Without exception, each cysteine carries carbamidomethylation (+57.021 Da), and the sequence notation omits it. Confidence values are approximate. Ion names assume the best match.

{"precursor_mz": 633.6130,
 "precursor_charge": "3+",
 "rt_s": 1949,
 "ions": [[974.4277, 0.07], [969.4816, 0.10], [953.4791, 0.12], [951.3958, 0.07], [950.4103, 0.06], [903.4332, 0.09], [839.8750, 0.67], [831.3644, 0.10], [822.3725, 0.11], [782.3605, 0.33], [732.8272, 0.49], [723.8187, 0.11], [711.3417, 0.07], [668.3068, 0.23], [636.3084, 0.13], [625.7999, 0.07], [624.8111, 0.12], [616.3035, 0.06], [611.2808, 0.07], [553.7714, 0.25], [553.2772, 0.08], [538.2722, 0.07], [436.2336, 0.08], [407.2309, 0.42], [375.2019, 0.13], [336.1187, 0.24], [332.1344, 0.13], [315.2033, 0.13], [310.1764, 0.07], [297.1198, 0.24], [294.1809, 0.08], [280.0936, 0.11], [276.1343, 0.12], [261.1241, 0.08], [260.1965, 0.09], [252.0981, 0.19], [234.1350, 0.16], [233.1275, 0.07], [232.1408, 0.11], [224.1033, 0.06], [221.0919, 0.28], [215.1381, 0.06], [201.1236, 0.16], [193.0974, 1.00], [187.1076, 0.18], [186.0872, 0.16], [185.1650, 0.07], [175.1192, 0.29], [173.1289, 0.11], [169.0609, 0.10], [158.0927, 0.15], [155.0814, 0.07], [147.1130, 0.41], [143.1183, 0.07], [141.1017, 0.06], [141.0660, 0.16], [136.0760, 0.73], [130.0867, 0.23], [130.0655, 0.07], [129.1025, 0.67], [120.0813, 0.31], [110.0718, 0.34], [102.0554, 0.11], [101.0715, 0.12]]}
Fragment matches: 175.1192 (y1), 436.2336 (y3), 636.3084 (y5), 822.3725 (y7), 553.7714 (y9^2), 611.2808 (y10^2), 668.3068 (y11^2), 732.8272 (y12^2), 782.3605 (y13^2), 839.8750 (y14^2), 221.0919 (b2), 336.1187 (b3), 158.0927 (y1-17), 723.8187 (y12-18^2), 831.3644 (y14-17^2), 193.0974 (a2), 186.0872 (int. QG), 101.0715 (imm Q), 102.0554 (imm E), 120.0813 (imm F), 136.0760 (imm Y)
Top hit: GYDVENDRQGEAEFNR, confident, 99%
Mods: none
Molecular formula: C78H115N25O31
Share of listed intensity explained: 50%
Backbone bonds with an ion: 10 of 15
Observed mass: 1897.817 Da

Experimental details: Sample origin: Homo sapiens. Sample conditions: material: liver tissue; method: LC-MS/MS, Q Exactive HF. Peptide fragmentation: HCD.